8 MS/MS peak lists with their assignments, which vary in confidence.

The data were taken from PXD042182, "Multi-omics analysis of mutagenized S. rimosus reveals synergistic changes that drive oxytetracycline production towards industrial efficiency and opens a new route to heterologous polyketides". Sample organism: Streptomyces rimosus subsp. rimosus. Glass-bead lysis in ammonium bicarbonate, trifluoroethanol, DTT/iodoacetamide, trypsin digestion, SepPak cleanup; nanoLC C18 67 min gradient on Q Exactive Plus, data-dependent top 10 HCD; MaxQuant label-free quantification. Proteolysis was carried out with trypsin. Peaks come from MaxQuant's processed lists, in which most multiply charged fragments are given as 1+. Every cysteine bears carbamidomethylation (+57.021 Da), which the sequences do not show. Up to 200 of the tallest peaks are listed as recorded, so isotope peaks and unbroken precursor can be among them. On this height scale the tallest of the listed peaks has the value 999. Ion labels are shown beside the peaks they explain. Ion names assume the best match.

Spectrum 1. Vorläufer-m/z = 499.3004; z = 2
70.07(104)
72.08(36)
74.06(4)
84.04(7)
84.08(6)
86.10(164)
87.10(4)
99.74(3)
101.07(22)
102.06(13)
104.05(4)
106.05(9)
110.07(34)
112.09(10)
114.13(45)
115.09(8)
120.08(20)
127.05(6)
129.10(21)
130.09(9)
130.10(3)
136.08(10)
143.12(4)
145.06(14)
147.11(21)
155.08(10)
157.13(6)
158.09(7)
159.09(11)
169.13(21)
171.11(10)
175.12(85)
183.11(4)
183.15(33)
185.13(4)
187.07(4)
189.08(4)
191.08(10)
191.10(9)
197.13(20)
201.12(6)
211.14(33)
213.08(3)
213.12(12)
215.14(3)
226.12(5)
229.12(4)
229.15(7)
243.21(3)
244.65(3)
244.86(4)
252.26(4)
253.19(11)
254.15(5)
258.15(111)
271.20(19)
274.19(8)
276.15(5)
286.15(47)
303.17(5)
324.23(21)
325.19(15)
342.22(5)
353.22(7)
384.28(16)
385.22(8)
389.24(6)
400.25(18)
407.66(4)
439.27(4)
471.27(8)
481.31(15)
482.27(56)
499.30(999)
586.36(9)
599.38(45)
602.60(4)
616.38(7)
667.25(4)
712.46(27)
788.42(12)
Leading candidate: no confident match
Precursor neutral mass: 996.586 Da

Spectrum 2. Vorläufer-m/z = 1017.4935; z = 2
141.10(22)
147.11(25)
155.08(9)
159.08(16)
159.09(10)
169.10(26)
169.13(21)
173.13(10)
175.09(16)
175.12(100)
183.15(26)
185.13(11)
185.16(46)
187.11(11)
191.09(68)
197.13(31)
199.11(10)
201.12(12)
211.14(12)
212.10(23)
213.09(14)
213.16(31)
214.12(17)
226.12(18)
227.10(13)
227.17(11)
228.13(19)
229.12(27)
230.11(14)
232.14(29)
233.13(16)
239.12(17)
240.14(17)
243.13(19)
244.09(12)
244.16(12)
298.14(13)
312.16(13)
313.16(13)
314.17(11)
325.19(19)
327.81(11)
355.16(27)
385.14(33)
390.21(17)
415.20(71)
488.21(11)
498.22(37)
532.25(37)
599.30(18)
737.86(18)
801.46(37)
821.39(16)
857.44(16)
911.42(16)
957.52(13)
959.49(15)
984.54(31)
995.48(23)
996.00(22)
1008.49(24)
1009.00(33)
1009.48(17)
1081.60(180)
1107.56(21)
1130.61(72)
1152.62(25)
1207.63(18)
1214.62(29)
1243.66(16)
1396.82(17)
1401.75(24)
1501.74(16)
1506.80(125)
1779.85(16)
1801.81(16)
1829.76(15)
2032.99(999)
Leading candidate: unknown
Precursor neutral mass: 2032.972 Da

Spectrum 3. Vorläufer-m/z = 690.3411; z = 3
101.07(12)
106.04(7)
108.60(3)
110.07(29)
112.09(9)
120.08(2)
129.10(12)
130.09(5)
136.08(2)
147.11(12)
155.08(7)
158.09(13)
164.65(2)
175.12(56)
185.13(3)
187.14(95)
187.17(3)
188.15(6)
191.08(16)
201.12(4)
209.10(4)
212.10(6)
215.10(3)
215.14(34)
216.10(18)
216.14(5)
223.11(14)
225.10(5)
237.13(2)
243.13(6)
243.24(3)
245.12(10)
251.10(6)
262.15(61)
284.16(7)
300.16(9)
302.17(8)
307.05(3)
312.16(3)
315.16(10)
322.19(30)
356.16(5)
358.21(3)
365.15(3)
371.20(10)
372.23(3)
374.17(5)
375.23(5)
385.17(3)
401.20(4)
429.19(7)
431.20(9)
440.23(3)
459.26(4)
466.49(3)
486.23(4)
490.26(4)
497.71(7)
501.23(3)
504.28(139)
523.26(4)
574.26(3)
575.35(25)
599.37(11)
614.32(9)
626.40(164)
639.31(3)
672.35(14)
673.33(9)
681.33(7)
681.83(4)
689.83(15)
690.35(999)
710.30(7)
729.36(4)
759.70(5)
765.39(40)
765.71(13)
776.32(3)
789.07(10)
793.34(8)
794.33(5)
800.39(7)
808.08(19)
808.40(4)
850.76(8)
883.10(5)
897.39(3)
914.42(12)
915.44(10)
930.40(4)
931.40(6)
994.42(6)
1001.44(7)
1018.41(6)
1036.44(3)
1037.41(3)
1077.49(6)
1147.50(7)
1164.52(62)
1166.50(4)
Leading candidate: unknown
Precursor neutral mass: 2068.001 Da

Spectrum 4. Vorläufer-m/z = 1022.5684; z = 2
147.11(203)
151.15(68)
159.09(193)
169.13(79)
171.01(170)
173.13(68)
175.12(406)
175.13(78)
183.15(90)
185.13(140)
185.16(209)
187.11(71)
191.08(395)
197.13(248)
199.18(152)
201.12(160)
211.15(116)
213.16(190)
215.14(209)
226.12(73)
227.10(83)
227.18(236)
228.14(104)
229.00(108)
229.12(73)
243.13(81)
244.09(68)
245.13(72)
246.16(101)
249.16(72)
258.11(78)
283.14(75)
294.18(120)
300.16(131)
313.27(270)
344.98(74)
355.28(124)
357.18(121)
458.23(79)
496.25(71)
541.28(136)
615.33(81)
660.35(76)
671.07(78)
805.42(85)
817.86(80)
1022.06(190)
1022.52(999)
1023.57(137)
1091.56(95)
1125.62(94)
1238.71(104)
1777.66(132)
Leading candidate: unidentified
Precursor neutral mass: 2043.122 Da

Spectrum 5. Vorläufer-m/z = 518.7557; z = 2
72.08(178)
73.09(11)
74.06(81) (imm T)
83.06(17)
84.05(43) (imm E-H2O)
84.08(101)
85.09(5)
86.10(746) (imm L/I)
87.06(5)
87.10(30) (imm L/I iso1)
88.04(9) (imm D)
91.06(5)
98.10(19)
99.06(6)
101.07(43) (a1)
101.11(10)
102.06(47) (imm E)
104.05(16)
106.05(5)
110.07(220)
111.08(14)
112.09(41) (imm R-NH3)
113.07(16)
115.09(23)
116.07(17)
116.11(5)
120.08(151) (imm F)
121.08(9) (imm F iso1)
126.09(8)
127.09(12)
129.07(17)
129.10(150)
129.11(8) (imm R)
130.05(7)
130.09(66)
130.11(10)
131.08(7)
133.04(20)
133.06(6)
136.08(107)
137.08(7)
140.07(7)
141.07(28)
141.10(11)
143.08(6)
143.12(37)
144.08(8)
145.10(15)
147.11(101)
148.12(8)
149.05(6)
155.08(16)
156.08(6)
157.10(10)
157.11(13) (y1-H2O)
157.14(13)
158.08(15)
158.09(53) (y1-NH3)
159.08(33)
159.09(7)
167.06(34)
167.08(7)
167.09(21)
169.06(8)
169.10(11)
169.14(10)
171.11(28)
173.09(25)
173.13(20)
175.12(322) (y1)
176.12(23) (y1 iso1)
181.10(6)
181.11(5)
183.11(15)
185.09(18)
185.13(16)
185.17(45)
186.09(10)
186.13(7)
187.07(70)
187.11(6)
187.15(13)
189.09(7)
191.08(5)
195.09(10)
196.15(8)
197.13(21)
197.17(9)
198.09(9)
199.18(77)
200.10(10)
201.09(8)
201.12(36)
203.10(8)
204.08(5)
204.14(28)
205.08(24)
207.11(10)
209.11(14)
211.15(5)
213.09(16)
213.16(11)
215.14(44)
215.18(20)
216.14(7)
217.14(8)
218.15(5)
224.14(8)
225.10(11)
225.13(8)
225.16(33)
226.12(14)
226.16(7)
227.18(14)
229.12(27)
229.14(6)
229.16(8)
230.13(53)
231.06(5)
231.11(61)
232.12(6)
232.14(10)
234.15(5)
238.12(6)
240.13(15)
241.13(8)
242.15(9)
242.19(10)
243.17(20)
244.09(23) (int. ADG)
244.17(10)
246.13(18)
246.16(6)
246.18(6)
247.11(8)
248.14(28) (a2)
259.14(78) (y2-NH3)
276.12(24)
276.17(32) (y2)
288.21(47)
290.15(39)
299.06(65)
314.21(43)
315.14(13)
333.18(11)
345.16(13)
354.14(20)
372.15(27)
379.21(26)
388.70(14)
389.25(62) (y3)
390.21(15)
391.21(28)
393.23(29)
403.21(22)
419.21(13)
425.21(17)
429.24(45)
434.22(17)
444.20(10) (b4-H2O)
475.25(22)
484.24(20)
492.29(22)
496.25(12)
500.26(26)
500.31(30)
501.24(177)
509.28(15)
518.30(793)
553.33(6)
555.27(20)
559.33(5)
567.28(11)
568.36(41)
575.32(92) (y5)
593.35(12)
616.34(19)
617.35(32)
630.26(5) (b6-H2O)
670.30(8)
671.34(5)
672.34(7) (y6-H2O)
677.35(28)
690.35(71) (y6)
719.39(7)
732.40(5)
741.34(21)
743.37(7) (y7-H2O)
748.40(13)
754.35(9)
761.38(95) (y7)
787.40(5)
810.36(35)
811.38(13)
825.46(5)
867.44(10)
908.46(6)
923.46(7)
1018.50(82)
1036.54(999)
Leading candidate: QFADGEITR
Reliability: 85%
Alternative assignments: n/a
Chemical formula: C44H69N13O16; Share of listed intensity explained: 27%; Taxon: Streptomyces rimosus; Precursor neutral mass: 1035.497 Da

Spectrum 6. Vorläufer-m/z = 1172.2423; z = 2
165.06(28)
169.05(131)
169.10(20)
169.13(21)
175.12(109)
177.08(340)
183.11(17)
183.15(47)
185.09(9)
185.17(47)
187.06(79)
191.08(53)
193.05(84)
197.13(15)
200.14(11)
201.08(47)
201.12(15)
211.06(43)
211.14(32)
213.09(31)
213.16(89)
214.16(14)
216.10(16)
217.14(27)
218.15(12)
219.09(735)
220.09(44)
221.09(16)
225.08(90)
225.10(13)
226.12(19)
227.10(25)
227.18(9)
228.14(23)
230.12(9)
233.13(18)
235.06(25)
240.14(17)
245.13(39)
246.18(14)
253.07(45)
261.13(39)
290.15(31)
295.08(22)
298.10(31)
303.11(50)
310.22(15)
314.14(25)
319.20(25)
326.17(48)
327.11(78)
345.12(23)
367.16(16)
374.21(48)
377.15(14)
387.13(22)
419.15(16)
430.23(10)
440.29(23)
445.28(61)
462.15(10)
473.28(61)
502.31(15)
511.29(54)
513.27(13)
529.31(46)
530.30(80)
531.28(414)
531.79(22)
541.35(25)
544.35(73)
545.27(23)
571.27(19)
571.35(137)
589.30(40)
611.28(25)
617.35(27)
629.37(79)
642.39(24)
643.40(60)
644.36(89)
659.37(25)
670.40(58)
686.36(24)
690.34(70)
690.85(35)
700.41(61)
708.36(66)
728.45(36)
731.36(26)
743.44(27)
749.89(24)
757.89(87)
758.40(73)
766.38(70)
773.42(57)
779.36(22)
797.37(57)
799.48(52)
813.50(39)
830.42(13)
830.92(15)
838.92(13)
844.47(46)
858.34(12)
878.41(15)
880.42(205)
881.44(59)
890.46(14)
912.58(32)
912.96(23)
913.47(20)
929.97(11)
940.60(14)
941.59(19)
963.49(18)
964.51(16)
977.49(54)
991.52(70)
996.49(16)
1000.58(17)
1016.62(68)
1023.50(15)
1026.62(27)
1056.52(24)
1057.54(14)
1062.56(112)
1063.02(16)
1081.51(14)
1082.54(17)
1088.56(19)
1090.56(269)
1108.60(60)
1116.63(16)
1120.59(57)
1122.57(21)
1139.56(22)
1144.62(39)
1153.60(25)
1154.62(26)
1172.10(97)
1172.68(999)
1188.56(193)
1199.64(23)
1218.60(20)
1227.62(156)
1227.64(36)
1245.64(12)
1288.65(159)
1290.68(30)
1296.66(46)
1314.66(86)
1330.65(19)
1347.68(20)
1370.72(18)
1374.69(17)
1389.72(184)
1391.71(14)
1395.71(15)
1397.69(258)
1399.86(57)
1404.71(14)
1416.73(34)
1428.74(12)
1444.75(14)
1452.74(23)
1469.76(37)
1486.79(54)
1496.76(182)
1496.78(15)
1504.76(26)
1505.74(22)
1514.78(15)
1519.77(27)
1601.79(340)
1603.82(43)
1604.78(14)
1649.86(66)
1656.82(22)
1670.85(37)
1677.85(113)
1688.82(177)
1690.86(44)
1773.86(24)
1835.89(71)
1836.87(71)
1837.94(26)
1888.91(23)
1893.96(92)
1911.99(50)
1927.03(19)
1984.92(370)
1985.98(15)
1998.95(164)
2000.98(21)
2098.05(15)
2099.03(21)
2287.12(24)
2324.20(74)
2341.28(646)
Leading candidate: not identified
Precursor neutral mass: 2342.470 Da

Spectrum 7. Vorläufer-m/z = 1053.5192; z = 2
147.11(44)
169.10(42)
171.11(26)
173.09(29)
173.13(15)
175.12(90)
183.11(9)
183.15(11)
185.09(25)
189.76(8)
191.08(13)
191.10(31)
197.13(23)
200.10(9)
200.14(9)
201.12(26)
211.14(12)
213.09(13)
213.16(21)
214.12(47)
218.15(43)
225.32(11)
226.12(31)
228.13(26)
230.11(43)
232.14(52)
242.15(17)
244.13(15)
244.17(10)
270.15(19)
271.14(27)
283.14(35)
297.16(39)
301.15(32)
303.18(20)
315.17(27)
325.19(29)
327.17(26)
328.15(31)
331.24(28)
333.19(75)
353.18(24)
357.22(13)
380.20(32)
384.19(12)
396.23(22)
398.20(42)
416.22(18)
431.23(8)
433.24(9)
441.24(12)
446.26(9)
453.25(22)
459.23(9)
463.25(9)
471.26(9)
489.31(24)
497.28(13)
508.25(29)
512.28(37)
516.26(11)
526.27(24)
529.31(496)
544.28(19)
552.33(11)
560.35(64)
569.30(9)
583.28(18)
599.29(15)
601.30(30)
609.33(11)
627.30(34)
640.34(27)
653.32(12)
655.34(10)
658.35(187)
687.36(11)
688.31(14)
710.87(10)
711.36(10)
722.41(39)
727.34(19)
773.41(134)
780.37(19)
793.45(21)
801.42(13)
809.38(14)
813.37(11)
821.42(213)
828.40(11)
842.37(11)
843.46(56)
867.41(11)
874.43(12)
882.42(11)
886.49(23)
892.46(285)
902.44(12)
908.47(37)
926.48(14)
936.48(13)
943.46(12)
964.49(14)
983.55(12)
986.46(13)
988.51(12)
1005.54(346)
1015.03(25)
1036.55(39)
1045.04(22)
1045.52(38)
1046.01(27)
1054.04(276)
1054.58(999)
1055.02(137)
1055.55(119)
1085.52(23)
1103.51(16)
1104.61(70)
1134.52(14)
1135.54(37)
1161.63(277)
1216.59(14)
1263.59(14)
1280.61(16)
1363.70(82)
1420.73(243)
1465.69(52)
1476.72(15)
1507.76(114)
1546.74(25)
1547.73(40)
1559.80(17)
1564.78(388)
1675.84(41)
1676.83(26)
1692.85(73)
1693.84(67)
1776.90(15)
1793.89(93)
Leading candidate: unidentified
Precursor neutral mass: 2105.024 Da

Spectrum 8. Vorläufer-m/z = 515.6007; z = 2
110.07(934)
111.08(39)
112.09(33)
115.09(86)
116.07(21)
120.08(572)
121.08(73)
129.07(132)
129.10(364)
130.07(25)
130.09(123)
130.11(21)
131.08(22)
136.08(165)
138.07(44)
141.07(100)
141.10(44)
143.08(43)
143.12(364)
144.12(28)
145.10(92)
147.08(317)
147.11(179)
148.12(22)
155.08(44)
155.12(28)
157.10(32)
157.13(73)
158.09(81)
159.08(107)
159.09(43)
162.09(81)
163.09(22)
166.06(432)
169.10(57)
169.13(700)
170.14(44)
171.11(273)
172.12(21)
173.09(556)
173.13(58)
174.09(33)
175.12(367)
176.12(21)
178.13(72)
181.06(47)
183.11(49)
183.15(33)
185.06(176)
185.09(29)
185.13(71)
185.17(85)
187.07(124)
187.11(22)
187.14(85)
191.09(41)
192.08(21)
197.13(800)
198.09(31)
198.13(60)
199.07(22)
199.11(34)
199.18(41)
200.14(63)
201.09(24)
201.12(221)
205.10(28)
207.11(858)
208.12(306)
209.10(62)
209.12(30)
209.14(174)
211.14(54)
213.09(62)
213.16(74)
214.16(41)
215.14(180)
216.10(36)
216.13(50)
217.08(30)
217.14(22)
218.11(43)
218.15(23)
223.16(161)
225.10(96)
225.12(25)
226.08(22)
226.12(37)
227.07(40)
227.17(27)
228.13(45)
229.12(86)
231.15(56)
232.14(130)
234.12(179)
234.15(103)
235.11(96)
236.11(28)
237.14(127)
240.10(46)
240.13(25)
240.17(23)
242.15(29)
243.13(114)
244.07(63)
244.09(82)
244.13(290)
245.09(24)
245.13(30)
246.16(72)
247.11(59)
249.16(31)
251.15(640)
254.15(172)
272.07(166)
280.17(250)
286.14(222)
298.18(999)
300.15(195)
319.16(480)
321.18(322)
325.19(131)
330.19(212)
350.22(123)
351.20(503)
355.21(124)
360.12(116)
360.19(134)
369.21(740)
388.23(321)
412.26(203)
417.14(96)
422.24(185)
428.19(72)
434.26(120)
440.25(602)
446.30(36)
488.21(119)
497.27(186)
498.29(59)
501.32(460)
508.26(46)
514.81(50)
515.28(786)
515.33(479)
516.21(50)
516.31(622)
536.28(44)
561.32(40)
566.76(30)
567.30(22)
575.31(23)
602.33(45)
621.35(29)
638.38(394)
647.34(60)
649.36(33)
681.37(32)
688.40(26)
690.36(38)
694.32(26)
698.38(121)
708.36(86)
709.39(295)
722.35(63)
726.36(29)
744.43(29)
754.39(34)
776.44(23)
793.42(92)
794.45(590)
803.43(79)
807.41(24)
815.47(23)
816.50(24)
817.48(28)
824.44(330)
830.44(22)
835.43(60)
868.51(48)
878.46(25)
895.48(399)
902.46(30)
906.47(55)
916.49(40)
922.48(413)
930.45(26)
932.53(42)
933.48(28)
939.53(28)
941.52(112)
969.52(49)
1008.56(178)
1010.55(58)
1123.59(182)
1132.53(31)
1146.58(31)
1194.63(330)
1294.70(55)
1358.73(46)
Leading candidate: no peptide assigned
Precursor neutral mass: 1029.187 Da